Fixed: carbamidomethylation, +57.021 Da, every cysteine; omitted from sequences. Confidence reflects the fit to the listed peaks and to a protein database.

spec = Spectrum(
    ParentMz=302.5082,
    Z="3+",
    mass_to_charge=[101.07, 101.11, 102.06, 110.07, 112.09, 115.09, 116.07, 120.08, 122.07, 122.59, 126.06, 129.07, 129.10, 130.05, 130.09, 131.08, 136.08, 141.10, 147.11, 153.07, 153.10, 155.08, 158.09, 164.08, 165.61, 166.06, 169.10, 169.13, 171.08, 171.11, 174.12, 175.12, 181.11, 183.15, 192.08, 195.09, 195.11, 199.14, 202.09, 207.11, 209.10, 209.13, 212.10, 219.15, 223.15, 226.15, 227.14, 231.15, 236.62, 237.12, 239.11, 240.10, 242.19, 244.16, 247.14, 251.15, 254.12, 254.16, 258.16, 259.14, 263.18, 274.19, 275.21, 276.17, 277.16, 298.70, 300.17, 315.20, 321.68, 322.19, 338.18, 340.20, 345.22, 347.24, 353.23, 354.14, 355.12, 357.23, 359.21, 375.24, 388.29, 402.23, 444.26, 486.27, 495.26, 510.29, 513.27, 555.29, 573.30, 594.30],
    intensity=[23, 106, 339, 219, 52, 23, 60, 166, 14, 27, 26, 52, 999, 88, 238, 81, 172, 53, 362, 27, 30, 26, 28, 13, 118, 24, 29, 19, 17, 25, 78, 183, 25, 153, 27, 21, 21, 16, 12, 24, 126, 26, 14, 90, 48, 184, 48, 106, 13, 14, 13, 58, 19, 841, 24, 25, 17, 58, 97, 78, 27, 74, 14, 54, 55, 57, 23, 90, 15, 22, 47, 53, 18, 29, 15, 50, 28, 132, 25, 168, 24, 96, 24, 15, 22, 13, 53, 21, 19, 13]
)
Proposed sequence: KFVESAPK (almost certain)
Mods: none; Elemental formula: C42H68N10O12; Precursor mass error: +1.1 ppm; Share of listed intensity explained: 57%; Bonds covered: 6 of 7; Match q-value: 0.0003; From protein: Large ribosomal subunit protein bL12m (mrpl12, Q7RYV0); Taxon: Neurospora crassa
Marked peaks: 147.11 -> y1 | 244.16 -> y2 | 122.59 -> y2++ | 315.20 -> y3 | 402.23 -> y4 | 276.17 -> b2 | 375.24 -> b3 | 129.10 -> y1-H2O | 130.09 -> y1-NH3 | 226.15 -> y2-H2O | 227.14 -> y2-NH3 | 513.27 -> y5-H2O | 258.16 -> b2-H2O | 259.14 -> b2-NH3 | 357.23 -> b3-H2O | 486.27 -> b4-H2O | 573.30 -> b5-H2O | 101.11 -> a1 | 347.24 -> a3 | 102.06 -> E immonium | 120.08 -> F immonium

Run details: The sample was obtained from Neurospora crassa. Experimental condition: strain: FGSC 2489; genotype: wild type; medium: Vogel's salts, pre-grown on 2% sucrose; treatment: glucomannodextrins; dose: 2 mM; time: 2 minute. Digestion: trypsin. Instrument = Q Exactive.